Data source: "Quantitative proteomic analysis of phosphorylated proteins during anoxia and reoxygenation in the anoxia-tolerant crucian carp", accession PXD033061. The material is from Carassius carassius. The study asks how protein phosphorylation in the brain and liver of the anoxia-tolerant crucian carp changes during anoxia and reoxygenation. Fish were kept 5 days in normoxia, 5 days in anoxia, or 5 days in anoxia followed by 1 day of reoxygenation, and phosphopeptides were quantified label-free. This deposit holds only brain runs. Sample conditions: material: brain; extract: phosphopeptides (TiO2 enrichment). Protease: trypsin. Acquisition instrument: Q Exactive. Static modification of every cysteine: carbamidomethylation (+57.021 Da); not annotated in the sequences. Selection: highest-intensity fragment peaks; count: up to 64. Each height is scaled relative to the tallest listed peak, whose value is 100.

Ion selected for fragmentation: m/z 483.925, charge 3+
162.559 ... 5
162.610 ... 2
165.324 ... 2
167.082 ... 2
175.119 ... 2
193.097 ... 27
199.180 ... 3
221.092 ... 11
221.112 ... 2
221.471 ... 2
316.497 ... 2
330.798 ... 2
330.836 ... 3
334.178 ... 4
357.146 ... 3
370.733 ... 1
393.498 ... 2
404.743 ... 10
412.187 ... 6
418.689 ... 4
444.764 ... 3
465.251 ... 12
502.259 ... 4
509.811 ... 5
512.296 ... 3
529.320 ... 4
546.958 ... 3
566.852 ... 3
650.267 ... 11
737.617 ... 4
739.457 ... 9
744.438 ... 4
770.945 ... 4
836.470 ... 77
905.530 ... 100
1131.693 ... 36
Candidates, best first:
1. GYLIPS(ph)PLPTRR (confidence 0.99)
Modifications: phosphorylation on S6; Calculated mass: 1448.7541 Da; Cleavages seen: 6 of 11; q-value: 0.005; Protein: Calcium-regulated heat stable protein 1-like isoform X1 (LOC113043044, A0A6P6JC00); Position in protein: 79-90; Order not fixed by the main ion series: G1-Y2, P5-S6, P7-L8, P9-R11
Ions assigned: [(175.119, "y_1"), (193.097, "a_2"), (221.092, "b_2"), (334.178, "b_3"), (404.743, "y_7-H3PO4^2+"), (502.259, "y_8^2+"), (509.811, "y_9-H3PO4^2+"), (512.296, "y_4-NH3"), (529.320, "y_4"), (739.457, "y_6"), (905.530, "y_8-H3PO4"), (1131.693, "y_10-H3PO4")]